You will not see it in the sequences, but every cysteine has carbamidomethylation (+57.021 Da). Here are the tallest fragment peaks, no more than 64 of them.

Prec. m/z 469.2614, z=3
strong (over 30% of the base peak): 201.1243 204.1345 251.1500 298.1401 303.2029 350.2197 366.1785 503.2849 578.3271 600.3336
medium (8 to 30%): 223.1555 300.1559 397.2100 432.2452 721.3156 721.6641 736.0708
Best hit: VIHIDIDPAEVGK, secure, 99%
Modifications: none; Formula: C63H104N16O20; Calculated monoisotopic mass: 1404.7613 Da; Precursor mass error: +0.8 ppm; Share of listed intensity explained: 87%; Bonds covered: 7 of 12; From protein: Acetolactate synthase (ilvB, A0ABT6F0N6); Residues: 302-314; Neutral mass: 1404.762 Da
Peak labels:
204.1345: y_2
303.2029: y_3
432.2452: y_4
503.2849: y_5
600.3336: y_6
350.2197: b_3
578.3271: b_5
223.1555: int IH-CO
251.1500: int IH
298.1401: int PAE
300.1559: int AEV
366.1785: int HID
397.2100: int IDPA

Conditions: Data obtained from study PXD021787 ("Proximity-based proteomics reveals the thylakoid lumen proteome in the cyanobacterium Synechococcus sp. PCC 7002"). Organisms in this study: Synechococcus sp. and Picosynechococcus sp. PCC 7002. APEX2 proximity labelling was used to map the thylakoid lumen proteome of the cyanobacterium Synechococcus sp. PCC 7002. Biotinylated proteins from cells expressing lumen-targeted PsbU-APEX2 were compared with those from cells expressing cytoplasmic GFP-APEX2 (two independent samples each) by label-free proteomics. Sample conditions: strain: PCC 7002; material: cells; medium: A+ medium, 37 °C, continuous light; treatment: biotin-phenol 2.5 mM 30 min then H2O2 10 mM 1 min (APEX2 labelling); extract: streptavidin enrichment of biotinylated proteins, on-bead trypsin digest. The digestion used trypsin. Spectra from Q Exactive HF-X. Fragment m/z values are singly charged equivalents where a charge could be assigned, and as recorded otherwise.